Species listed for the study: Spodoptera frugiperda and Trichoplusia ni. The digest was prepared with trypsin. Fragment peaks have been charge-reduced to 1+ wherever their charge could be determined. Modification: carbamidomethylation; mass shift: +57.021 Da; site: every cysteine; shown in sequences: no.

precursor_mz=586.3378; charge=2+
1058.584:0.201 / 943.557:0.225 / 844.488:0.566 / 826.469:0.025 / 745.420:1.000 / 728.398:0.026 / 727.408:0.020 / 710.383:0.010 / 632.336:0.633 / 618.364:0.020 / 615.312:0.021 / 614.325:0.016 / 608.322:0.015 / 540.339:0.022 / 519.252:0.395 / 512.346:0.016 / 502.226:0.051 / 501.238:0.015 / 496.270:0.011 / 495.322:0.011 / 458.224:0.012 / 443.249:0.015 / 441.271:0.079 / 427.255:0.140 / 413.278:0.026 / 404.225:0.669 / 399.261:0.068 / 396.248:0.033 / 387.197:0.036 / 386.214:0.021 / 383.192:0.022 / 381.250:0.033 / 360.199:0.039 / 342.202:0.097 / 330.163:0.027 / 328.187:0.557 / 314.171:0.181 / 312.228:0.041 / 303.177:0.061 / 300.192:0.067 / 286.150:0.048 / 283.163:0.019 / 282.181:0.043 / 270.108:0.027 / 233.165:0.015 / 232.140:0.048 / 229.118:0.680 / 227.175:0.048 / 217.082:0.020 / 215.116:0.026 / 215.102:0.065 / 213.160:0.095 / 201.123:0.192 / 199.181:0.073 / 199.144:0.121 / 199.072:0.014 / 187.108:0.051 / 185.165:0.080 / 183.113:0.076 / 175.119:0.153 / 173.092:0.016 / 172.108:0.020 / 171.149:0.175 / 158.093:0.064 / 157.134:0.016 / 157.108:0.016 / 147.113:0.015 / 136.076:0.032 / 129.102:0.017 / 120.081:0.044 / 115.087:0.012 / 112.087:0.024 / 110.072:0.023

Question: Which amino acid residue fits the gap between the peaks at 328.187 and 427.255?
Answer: The gap equals 99.068 and corresponds to valine (V), which has a residue mass of 99.068.

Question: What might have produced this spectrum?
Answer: IDVVLIDTAGR
How sure: 0.99

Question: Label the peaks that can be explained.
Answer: immonium R-NH3 (112.087), y(1)-H2O (157.108), y(1)-NH3 (158.093), internal-VV-CO (171.149), internal-TA (173.092), y(1) (175.119), internal-VL-CO (185.165), internal-DV-CO (187.108), internal-DT-H2O (199.072), internal-VV (199.144), internal-LI-CO (199.181), a(2) (201.123), internal-VL (213.160), internal-DV (215.102), y(2)-NH3 (215.116), internal-DT (217.082), internal-LI (227.175), b(2) (229.118), y(2) (232.140), y(3)-NH3 (286.150), a(3) (300.192), y(3) (303.177), internal-VVL (312.228), internal-DVV (314.171), b(3) (328.187), internal-IDT (330.163), internal-LID (342.202), y(4)-H2O (386.214), y(4)-NH3 (387.197), a(4) (399.261), y(4) (404.225), b(4) (427.255), internal-VLID (441.271), internal-LIDT (443.249), y(5)-H2O (501.238), y(5)-NH3 (502.226), a(5) (512.346), y(5) (519.252), b(5) (540.339), y(6)-H2O (614.325), y(6)-NH3 (615.312), y(6) (632.336), y(7)-H2O (727.408), y(7)-NH3 (728.398), y(7) (745.420), y(8) (844.488), y(9) (943.557), y(10) (1058.584)

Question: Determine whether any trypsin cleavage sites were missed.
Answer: Count: 0.

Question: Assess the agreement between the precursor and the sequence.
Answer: The calculated m/z is 586.3377, so the error is +0.2 ppm.

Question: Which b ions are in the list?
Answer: b2, b3, b4 and b5.